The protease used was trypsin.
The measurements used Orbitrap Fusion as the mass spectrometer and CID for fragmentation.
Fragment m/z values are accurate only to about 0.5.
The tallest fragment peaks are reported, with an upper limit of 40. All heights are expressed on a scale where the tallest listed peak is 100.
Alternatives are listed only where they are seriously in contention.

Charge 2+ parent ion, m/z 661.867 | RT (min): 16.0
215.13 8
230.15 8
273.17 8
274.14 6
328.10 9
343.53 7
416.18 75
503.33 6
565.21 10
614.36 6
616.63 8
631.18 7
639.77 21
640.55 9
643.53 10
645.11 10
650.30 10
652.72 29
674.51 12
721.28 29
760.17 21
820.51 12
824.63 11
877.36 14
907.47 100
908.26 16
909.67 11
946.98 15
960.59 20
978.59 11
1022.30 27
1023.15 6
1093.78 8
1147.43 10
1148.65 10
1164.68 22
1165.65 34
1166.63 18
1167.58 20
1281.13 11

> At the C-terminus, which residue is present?
R, that is, arginine.

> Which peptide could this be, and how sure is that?
[TMT6plex]-ADFSAVGTIGR
Estimated confidence: 99%

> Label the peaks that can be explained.
  907.47 y9
  416.18 b2
  652.72 p-H2O^2
  721.28 b5
  1022.30 y10
  760.17 y8
  960.59 b8-H2O
  877.36 b7
  820.51 b6
  978.59 b8
  1148.65 b10
  650.30 b4
  328.10 y3-NH3 or y7-H2O^2
  273.17 a1
  215.13 y2-NH3
  503.33 y5
  1023.15 y10 isotope